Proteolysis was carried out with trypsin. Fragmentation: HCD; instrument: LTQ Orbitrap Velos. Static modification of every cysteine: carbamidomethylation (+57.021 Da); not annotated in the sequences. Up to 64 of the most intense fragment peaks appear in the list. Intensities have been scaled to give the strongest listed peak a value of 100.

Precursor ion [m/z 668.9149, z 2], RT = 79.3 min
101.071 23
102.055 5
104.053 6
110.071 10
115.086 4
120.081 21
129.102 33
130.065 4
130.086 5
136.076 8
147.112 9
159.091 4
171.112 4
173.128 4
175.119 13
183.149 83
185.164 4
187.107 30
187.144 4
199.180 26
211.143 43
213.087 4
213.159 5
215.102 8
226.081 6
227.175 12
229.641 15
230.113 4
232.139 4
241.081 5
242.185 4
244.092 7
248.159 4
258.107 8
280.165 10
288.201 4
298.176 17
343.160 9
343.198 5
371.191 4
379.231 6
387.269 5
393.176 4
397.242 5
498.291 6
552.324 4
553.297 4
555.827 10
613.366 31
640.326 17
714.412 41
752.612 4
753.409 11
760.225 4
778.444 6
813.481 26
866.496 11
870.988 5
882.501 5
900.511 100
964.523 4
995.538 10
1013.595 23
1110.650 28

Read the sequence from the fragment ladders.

A neutral mass of 1335.815 Da follows from the precursor at m/z 668.9149 with charge 2+.

We read the y series from the C-terminus, starting from water plus a proton (19.018):
y1 175.119: +156.101 = R
y2 288.201: +113.082 = L/I
y3 387.269: +99.068 = V
y5 613.366: +226.097 = a gap that fits E + P (order open)
y6 714.412: +101.046 = T
y7 813.481: +99.069 = V
y8 900.511: +87.030 = S
y9 1013.595: +113.084 = L/I
y10 1110.650: +97.055 = P
Intact peptide (MH+) less the final y ion: 226.17 = a mass that would fit L/I + L/I

That gives (226.17 Da)PLSVT(226.097 Da)VLR; these steps do not settle the rest. L = Leu or Ile.

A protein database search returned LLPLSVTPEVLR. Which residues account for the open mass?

226.17 Da is LL, whose residues add up to 226.168.
226.097 Da is PE, whose residues add up to 226.095.
Calculated mass 1335.813 Da; observed 1335.815 Da.

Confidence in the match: 99%
Interpreted peaks: immonium E (102.055); y1 (175.119); a2 (199.180); b2 (227.175); internal-PLS-H2O (280.165); y2 (288.201); internal-PLS (298.176); y3 (387.269); internal-PLSV (397.242); y9-H2O++ (498.291); y10++ (555.827); y5 (613.366); y6 (714.412); y7 (813.481); y8-H2O (882.501); y8 (900.511); y9 (1013.595); y10 (1110.650)